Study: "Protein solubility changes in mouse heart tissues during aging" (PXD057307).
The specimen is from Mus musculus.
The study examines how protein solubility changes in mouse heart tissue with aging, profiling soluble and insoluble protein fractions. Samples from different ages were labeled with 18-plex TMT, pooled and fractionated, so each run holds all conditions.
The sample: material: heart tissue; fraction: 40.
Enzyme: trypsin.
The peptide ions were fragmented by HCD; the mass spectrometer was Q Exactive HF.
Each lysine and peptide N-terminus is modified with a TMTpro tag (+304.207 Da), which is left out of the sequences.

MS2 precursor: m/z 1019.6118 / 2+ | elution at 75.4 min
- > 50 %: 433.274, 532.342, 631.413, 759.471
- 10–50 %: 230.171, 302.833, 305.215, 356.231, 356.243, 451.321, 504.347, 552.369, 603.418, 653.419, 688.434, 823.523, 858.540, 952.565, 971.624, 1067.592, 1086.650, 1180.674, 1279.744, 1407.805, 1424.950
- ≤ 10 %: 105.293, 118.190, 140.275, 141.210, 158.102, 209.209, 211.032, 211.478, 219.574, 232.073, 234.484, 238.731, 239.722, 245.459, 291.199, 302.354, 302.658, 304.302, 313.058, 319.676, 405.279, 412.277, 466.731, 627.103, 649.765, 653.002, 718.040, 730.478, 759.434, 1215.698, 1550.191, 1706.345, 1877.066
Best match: QVVGAVIDEGLTTK 99%
Mods: only the fixed ones | Monoisotopic mass: 2037.1967 Da | Precursor error: +6.1 ppm | Bonds covered: 12 of 13 | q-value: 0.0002 | Precursor neutral mass: 2037.209 Da
Peak assignments:
305.215,cleaved tag
405.279,a1
433.274,b1
451.321,y1
504.347,a2
532.342,b2
552.369,y2
603.418,a3
631.413,b3
653.419,y3
688.434,b4
759.471,b5
823.523,y5
858.540,b6
952.565,y6
971.624,b7
1067.592,y7
1086.650,b8
1180.674,y8
1215.698,b9
1279.744,y9
1407.805,y11